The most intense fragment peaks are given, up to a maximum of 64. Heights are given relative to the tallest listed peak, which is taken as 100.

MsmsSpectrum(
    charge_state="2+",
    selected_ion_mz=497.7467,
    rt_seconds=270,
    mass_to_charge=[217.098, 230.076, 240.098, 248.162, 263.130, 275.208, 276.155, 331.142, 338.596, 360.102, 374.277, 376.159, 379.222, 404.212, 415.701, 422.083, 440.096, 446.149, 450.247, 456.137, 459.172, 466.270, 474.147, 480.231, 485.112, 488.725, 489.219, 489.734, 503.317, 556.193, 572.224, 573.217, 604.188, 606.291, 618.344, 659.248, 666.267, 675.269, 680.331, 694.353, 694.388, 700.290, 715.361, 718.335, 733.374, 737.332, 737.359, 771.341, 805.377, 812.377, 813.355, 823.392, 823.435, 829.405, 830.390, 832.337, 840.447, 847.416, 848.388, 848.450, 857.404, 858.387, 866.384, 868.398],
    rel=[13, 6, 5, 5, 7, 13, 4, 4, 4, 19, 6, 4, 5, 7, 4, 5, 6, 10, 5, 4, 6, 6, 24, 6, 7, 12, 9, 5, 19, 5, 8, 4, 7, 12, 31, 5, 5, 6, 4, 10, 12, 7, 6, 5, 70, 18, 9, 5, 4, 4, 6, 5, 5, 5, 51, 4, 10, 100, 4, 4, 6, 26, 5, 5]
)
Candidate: FNDDEVKK
Match confidence: 99%
Mods: none
Theoretical neutral mass: 993.4767 Da
Mass error: +2.1 ppm
Matched intensity: 53%
Bond coverage: 7 of 7
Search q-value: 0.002
Neutral mass: 993.479 Da
Order taken from the database: none
Peak labels:
ion	m/z
y7+	847.416
y6+	733.374
y7-NH3+	830.390
y5+	618.344
internal NDDE	474.147
internal DDE	360.102
y4+	503.317
y2+	275.208
b5-NH3+	604.188
internal ND	230.076
y6-H2O+	715.361
y3+	374.277
internal DDEV	459.172
y7-H2O+	829.405
y7-NH3++	415.701
b7+	848.388

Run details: organism=Adineta vaga. Sample conditions: material: whole animal soluble protein extract. Cleavage enzyme: trypsin. The measurements were made on timsTOF Pro.